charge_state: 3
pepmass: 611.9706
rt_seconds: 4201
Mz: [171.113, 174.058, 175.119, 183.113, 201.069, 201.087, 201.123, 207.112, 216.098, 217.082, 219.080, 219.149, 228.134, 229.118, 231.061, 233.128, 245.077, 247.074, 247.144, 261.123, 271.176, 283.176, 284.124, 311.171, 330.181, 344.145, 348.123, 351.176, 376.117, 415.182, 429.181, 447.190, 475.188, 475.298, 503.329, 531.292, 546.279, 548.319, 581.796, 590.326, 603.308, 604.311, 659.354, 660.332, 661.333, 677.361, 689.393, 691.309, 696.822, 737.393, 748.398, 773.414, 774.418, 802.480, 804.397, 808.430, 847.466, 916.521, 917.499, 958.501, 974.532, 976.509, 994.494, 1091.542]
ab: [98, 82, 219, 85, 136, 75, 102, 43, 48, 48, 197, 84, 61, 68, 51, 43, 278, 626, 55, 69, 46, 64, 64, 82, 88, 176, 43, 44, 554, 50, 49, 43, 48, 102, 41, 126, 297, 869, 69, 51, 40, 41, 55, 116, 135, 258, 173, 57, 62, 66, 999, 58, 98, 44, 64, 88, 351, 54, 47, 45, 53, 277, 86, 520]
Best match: LGGTIDDAPGEAFDKTAR (99%)
PTMs: none
Formula: C78H124N22O29
Theoretical neutral mass: 1832.8905 Da
Mass error: -0.3 ppm
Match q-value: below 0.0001
Protein's organism: Ruegeria pomeroyi
Neutral mass: 1832.890 Da
Residues whose order the peaks leave open: L1-G2, T4-I5, G10-E11, K15-A17
Peak identities:
1091.542	y10
546.279	y10++
175.119	y1
344.145	internal IDD
475.298	y4
171.113	b2
808.430	y7
994.494	y9
311.171	b4-H2O
581.796	y11++
737.393	y6
284.124	internal DAP
696.822	y13++
228.134	b3
590.326	y5
415.182	internal IDDA
216.098	internal GGT
Probably mixed in: MDEVAEPYIR, charge 2, m/z 611.79; its peaks: b2 247.074, b3 376.117, b4 475.188, y4 548.319, y5 677.361, y6 748.398, y7 847.466, y8 976.509

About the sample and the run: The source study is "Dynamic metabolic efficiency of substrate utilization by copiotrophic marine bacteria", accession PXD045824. Species in the dataset: Alteromonas macleodii and Ruegeria pomeroyi DSS-3. Conditions of this sample: strain: DSS-3; material: cells; medium: glucose + acetate. The digesting enzyme was trypsin. Acquisition was done on Orbitrap Fusion.